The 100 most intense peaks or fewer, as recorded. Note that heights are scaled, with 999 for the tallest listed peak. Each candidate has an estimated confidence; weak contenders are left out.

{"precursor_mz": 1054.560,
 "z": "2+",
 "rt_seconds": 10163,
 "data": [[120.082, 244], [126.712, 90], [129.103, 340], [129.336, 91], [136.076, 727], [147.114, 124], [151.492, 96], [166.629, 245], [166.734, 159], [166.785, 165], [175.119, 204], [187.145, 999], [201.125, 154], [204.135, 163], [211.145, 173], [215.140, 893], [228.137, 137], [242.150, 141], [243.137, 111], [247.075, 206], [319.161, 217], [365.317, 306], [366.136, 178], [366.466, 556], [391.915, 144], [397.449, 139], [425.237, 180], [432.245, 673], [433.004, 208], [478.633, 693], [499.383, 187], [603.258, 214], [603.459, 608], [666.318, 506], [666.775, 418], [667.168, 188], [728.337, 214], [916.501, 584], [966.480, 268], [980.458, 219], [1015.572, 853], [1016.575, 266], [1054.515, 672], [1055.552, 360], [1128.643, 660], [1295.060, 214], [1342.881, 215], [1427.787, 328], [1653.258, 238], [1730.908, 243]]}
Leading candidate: TLYSDTGELIVEELLLN(+0.98)GK (99%)
Elemental formula: C94H154N20O34; Explained intensity: 44%; From protein: DNA-directed RNA polymerase III subunit RPC3 (POLR3C, Q9BUI4); Location: 97-115; Measured neutral mass: 2107.105 Da; Order not shown by the fragments: T1-L2, S4-L9, E12-L15
Peak assignments: 129.103 y1-H2O, 136.076 imm Y, 147.114 y1, 187.145 a2, 204.135 y2, 215.140 b2, 243.137 int(EL), 319.161 y3, 432.245 y4, 916.501 y8, 980.458 b9, 1015.572 y9, 1016.575 y9 13C, 1128.643 y10, 1730.908 y16

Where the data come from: Species of origin: Homo sapiens. Conditions of this sample: run type: fraction series; strain: HEK293; material: cells; dose: 25 µg peptide; fraction: 01. Protein cleavage by trypsin. Acquired with HCD fragmentation.